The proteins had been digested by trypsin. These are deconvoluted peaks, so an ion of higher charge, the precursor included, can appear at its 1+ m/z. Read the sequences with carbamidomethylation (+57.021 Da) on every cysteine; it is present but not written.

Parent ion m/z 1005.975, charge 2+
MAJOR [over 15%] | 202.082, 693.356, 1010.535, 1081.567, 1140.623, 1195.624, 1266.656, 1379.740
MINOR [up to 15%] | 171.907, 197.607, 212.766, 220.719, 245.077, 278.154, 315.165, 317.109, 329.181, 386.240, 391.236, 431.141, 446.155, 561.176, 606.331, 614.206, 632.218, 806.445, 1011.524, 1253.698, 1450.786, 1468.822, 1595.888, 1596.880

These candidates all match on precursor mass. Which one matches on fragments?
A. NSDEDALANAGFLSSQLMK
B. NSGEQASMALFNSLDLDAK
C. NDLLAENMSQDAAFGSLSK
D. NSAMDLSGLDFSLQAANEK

(A)
Match counts for b and y ions: 16 for A, 1 for B, 0 for C and 1 for D.

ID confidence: very high, 99%
Fragment ions: 278.15 y2; 391.24 y3; 606.33 y5; 693.36 y6; 806.45 y7; 1010.54 y9; 1081.57 y10; 1195.62 y11; 1266.66 y12; 1379.74 y13; 1450.79 y14; 202.08 b2; 317.11 b3; 446.16 b4; 561.18 b5; 632.22 b6; 614.21 b6-H2O; 245.08 int. DE; 329.18 int. SQL; 431.14 int. DEDA